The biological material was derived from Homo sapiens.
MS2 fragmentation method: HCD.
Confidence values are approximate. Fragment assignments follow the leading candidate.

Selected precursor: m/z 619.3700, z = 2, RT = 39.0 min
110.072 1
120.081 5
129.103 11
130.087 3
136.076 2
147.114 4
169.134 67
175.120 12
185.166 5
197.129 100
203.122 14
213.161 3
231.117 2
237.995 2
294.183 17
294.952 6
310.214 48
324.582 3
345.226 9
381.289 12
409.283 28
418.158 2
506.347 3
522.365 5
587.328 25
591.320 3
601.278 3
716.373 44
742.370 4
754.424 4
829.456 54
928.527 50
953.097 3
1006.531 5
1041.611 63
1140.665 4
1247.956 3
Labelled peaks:
* 175.120 = y1 +R
* 345.226 = y3 +GL
* 587.328 = y5 +NQ
* 716.373 = y6 +E
* 829.456 = y7 +L
* 928.527 = y8 +V
* 1041.611 = y9 +I
* 197.129 = b2 +PV
* 310.214 = b3 +I
* 409.283 = b4 +V
* 522.365 = b5 +L
* 169.134 = a2
* 381.289 = a4
* 185.166 = int. VI-28
* 213.161 = int. VI
Leading candidate: PVIVLENQGLR (secure, 99%)
Modifications: none
Formula: C55H96N16O16
Calculated monoisotopic mass: 1236.7190 Da
Error: +5.2 ppm
Matched intensity: 84%
Bonds covered: 7 of 10
Source protein: ER membrane protein complex subunit 9 (EMC9, Q9Y3B6)
Position in protein: 129-139
Organism: Homo sapiens
Precursor neutral mass: 1236.725 Da